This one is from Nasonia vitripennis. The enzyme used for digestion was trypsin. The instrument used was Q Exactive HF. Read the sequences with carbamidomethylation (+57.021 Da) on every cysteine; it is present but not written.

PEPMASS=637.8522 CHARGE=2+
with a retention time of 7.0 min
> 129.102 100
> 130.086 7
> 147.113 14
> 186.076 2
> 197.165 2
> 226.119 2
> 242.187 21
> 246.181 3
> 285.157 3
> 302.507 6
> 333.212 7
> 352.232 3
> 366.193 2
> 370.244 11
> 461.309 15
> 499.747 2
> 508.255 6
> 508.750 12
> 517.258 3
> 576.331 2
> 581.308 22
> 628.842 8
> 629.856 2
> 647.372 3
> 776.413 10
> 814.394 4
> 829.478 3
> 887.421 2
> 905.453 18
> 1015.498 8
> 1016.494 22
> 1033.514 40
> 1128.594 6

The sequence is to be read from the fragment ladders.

The precursor at m/z 637.8522 with charge 2+ has a neutral mass of 1273.690 Da.

The y series goes from the C-terminus, and its starting value is water plus a proton (19.018):
y1 147.113: +128.095 = K
y2 246.181: +99.068 = V
y3 333.212: +87.031 = S
y4 461.309: +128.097 = K
y5 576.331: +115.022 = D
y6 647.372: +71.041 = A
y7 776.413: +129.041 = E
y8 905.453: +129.040 = E
y9 1033.514: +128.061 = Q
Gap between the last y ion and the whole peptide (MH+): 241.18 = a gap consistent with K + L/I

For the b series, read from the N-terminus and start from a proton (1.007):
b2 242.187: +241.180 = a gap consistent with K + L/I
b3 370.244: +128.057 = Q
b ion 814.394: +444.150 = residues left unassigned
b ion 1128.594: +314.200 = residues left unassigned
Whole peptide (MH+, less water) minus the last b ion: 128.09 = K

From these steps alone: <241.180>QEEADKSVK.

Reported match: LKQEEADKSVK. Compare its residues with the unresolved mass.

The gap of 241.180 is LK, calculated 241.179.
Peptide mass: 1273.688 Da (calculated).

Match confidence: 99%
Annotation: 129.102 (y1-H2O+) | 1033.514 (y9+) | 581.308 (y10++) | 1016.494 (y9-NH3+) | 242.187 (b2+) | 905.453 (y8+) | 461.309 (y4+) | 147.113 (y1+) | 508.750 (y9-NH3++) | 370.244 (b3+) | 776.413 (y7+) | 628.842 (p-H2O++) | 1015.498 (y9-H2O+) | 333.212 (y3+) | 130.086 (y1-NH3+) | 508.255 (y9-H2O++) | 1128.594 (b10+) | 814.394 (b7+) | 517.258 (y9++) | 647.372 (y6+) | 352.232 (b3-H2O+) | 246.181 (y2+) | 576.331 (y5+)